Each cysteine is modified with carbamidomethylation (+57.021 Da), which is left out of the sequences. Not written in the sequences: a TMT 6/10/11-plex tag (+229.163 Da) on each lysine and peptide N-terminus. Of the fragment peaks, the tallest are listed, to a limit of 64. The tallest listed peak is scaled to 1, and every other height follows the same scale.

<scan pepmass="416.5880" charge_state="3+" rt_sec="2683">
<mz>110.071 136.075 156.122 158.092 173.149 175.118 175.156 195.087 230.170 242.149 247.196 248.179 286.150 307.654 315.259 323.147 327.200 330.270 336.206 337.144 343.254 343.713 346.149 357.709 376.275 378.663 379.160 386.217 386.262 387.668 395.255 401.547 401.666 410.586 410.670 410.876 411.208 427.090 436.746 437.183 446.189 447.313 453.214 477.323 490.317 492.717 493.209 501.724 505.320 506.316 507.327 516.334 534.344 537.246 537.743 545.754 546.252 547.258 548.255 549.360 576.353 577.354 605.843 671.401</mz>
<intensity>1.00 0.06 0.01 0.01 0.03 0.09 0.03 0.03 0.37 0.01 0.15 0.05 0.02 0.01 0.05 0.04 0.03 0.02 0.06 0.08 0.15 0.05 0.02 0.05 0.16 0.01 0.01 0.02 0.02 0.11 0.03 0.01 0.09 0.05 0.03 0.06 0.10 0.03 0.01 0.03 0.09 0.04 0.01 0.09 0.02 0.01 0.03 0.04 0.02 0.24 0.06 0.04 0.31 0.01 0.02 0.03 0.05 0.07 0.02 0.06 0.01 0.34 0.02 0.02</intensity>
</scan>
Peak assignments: 376.28 y_1; 477.32 y_2; 534.34 y_3; 671.40 y_4; 336.21 y_4^2; 343.25 b_1; 506.32 b_2; 577.35 b_3; 357.71 b_4^2; 386.22 b_5^2; 436.75 b_6^2; 516.33 y_3-H2O; 327.20 y_4-H2O^2; 315.26 a_1; 549.36 a_3; 410.59 precursor-H2O^3; 195.09 int HG; 110.07 imm H; 136.08 imm Y; 230.17 intact tag
First choice: LYAHGTK
Confidence: 99%
Modifications: only the fixed ones | Chemical formula: C52[13C]8H96N12[15N]2O14 | Error: -1.4 ppm | Matched intensity: 65% | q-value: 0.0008 | Stretches of unproven order: none

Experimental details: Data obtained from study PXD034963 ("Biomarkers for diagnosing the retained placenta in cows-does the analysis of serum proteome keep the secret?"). In terms of species, the sample is from Bos taurus. The peptides come from proteins digested with trypsin. Recorded on Q Exactive.